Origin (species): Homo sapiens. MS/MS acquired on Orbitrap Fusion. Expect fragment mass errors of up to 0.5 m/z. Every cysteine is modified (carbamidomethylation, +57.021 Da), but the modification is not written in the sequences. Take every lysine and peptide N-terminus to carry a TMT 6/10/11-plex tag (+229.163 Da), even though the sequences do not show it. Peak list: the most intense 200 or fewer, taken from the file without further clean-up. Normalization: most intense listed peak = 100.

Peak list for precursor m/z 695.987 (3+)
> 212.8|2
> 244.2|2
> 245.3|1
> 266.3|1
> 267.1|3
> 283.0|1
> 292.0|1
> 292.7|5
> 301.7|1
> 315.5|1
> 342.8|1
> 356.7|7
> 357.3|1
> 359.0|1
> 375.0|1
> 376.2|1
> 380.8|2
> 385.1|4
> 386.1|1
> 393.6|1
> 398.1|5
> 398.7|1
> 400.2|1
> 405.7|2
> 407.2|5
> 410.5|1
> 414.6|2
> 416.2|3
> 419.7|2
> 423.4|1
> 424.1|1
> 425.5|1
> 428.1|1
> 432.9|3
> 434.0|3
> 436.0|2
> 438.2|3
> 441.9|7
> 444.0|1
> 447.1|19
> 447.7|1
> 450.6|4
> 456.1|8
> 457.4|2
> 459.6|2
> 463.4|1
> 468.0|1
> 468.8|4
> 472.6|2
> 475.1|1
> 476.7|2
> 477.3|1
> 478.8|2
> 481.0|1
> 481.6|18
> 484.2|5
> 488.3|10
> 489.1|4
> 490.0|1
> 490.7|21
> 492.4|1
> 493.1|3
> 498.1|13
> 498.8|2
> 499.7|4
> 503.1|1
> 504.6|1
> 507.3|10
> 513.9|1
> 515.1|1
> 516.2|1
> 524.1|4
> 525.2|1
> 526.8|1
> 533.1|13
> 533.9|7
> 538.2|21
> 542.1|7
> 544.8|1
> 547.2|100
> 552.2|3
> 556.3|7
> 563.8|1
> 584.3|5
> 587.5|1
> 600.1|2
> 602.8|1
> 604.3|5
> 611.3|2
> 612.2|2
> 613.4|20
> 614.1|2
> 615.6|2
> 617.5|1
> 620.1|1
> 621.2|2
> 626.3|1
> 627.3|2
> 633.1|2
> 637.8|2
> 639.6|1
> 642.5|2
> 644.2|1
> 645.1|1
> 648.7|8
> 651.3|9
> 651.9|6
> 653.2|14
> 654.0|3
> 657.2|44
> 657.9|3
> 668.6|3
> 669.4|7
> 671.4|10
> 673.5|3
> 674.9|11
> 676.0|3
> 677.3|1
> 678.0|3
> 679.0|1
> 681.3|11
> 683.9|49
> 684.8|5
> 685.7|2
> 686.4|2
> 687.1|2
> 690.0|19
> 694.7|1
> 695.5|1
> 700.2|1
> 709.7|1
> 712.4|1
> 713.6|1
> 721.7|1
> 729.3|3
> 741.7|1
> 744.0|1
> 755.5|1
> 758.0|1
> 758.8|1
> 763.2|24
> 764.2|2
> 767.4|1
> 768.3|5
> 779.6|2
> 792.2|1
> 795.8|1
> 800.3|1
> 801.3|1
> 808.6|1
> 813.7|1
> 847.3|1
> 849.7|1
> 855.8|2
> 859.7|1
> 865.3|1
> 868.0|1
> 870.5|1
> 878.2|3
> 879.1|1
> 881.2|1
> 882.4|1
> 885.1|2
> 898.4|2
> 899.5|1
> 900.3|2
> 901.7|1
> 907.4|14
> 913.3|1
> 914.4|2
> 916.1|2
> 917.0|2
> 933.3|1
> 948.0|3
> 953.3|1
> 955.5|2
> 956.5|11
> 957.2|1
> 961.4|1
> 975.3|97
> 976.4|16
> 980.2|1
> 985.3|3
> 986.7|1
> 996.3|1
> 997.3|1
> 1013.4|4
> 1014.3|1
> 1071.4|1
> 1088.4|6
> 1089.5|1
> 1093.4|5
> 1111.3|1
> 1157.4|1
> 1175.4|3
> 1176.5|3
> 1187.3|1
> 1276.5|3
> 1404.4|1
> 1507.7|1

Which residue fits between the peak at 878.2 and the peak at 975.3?
gap=97.1; residue=proline (P); residue mass=97.1

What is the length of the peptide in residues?
Residue count: 14.

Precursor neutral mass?
The neutral mass is 2084.939 Da, from (m/z − 1.00728) × 3.

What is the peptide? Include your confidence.
RES(+79.97)QTSIPDYFYDR, probability 0.99

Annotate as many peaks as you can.
mz,ion
292.7,b3-H3PO4++
356.7,b4-H3PO4++
407.2,b5-H3PO4++
488.3,y7++
507.3,b7-H3PO4++
547.2,b7-H2O++
584.3,b3-H3PO4
613.4,b9-H3PO4++
653.2,b9-H2O++
690.0,prec-H2O+++
763.2,y5
764.2,y5 iso1
768.3,b11-H3PO4++
878.2,y6
879.1,y6 iso1
907.4,b13-H3PO4++
956.5,b13++
975.3,y7
976.4,y7 iso1
1088.4,y8
1089.5,y8 iso1
1276.5,y10

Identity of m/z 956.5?
The ion observed at m/z 956.5 is b13++. It represents the first 13 residues (RESQTSIPDYFYD), charge 2+.